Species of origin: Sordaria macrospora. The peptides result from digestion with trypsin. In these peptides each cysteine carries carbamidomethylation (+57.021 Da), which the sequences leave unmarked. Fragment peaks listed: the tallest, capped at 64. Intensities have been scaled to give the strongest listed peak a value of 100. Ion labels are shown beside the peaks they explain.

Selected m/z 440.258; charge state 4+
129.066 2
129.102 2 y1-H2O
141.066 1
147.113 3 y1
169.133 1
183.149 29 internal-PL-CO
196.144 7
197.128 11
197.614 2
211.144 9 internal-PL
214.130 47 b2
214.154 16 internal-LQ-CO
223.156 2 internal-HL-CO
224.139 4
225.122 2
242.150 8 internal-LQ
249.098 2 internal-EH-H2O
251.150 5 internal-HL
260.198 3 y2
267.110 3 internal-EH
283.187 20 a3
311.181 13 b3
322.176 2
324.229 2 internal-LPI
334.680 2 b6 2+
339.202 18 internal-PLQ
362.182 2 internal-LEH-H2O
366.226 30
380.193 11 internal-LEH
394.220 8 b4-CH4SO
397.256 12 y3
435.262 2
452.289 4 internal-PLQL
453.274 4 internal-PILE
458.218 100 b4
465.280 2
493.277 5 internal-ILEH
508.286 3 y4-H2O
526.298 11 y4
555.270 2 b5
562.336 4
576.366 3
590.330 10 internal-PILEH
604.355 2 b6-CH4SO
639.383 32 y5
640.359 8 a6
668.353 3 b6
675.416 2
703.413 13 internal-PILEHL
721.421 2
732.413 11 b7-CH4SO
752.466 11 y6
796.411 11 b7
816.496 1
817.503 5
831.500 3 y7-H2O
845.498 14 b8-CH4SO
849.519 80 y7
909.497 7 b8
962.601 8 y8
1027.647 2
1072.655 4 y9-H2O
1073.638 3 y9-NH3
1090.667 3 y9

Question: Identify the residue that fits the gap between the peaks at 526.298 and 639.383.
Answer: The difference is 113.085, which corresponds to leucine or isoleucine (L/I), residue mass 113.084.

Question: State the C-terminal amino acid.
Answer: K, lysine.

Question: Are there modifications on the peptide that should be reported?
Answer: Yes. To be listed: oxidation on M4.

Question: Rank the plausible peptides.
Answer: RGPM(+15.99)PLQLPILEHLK (almost certain)

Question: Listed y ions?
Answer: y1, y2, y3, y4, y5, y6, y7, y8 and y9.

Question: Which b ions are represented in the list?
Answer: b2, b3, b4, b5, b6, b7 and b8.

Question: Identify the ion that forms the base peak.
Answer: That peak, m/z 458.218, is b4: the first 4 residues (RGPM), charge 1+.